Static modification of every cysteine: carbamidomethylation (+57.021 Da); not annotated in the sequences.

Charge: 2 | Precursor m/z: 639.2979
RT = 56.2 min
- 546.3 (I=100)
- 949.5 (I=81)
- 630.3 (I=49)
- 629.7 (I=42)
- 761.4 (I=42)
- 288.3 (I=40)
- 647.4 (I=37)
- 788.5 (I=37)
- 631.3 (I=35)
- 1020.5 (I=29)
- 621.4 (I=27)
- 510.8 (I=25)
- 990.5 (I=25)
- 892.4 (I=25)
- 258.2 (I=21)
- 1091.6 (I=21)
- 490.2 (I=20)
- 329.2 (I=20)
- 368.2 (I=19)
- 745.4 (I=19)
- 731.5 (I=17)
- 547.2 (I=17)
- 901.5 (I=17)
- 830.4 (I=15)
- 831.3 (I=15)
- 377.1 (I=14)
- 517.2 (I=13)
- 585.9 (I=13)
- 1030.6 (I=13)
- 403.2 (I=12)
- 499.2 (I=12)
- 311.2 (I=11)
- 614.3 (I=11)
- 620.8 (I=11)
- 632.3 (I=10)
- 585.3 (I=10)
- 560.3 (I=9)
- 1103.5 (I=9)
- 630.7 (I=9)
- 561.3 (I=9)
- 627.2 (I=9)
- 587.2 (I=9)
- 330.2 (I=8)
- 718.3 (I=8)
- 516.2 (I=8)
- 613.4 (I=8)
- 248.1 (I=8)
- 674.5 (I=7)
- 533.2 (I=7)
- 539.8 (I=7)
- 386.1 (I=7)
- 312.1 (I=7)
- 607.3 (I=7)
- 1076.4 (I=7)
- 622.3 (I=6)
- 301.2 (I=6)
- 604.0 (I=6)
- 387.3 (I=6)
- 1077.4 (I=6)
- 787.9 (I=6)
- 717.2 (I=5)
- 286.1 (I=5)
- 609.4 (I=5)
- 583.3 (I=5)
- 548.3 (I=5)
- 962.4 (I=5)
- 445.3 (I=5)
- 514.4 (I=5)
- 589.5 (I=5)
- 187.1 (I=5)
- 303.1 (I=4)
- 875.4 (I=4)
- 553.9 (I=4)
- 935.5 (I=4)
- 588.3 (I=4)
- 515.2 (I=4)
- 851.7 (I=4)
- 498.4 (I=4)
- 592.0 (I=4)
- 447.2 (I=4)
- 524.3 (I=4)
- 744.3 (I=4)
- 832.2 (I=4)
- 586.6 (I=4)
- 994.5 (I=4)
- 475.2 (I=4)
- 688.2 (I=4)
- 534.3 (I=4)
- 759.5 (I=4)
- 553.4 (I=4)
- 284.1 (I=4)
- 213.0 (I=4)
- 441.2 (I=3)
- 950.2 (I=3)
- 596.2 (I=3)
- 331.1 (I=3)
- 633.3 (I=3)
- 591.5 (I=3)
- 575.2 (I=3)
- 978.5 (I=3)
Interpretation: SVAAGMNPM[Oxidation]DLR (likely, 65%); alternatively SVAAGM[Oxidation]NPMDLR (long shot, 35%)
From protein: Uncharacterized protein (AB1Y20_020733, A0AB34JW33); Location: 128-139; Protein's organism: Prymnesium parvum
Identified fragments (top candidate): 288.3 is y2, 403.2 is y3, 647.4 is y5, 761.4 is y6, 892.4 is y7, 949.5 is y8, 475.2 is y8(2+), 1020.5 is y9, 510.8 is y9(2+), 1091.6 is y10, 546.3 is y10(2+), 187.1 is b2, 258.2 is b3, 329.2 is b4, 517.2 is b6, 990.5 is b10, 1103.5 is b11, 311.2 is b4-H2O, 368.2 is b5-H2O, 499.2 is b6-H2O, 613.4 is b7-H2O, 614.3 is b7-NH3, 301.2 is a4, 962.4 is a10, 630.3 is p-H2O(2+)

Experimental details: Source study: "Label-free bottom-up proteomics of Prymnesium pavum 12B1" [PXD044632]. In terms of species, the sample is from Prymnesium parvum. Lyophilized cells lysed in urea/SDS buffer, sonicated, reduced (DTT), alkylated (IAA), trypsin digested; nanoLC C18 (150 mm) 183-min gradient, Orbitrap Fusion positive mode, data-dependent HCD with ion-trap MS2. Enzyme used for proteolysis: trypsin. MS2 spectra: CID, acquired on Orbitrap Fusion. MS2 resolution: low (0.5 m/z tolerance).